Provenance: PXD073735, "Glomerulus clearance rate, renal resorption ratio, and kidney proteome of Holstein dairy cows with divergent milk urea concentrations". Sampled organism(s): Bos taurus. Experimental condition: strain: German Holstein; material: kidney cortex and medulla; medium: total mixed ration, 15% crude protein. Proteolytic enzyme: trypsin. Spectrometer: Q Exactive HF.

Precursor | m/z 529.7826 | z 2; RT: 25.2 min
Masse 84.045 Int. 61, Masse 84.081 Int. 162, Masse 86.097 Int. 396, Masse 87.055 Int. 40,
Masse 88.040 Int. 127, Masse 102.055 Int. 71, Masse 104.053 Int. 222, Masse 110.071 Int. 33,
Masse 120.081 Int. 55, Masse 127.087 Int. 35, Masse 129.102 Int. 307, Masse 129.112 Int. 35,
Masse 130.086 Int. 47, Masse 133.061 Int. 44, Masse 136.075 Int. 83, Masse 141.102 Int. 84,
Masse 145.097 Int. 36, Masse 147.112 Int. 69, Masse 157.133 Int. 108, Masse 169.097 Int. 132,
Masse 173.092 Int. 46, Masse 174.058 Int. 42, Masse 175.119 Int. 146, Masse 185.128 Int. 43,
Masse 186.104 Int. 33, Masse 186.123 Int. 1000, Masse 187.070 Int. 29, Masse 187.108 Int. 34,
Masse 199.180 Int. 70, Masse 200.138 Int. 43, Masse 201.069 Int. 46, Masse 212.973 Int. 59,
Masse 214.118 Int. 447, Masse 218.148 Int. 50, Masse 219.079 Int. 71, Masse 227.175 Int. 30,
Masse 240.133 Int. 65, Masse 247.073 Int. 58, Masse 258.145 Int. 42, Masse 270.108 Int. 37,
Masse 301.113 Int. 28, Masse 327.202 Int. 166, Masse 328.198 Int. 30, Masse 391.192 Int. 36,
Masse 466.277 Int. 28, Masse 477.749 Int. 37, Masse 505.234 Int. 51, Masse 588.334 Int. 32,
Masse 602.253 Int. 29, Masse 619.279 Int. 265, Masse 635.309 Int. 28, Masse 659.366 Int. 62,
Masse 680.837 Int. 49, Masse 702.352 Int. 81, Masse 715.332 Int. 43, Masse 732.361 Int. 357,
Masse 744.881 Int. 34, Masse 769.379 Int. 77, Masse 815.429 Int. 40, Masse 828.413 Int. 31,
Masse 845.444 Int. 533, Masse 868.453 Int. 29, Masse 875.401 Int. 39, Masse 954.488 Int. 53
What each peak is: imm E-H2O = 84.045, imm L/I = 86.097, a1 = 87.055, imm E = 102.055, imm R = 129.112, y1 = 175.119, a2 = 186.123, internal LL-CO = 199.180, b2 = 214.118, internal LL = 227.175, b3 = 327.202, y3 = 391.192, y4 = 505.234, y5-NH3 = 602.253, y5 = 619.279, y6-NH3 = 715.332, y6 = 732.361, y7-NH3 = 828.413, y7 = 845.444
Shortlist: {"NVLLNNSER": "99%"}
Modified residues: none; Calculated monoisotopic mass: 1057.5516 Da; Error: -0.9 ppm; Explained intensity: 57%; Bond coverage: 6 of 8; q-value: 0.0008; Taxon: Bos taurus; Observed mass: 1057.551 Da; Order taken from the database: N1-V2, S7-E8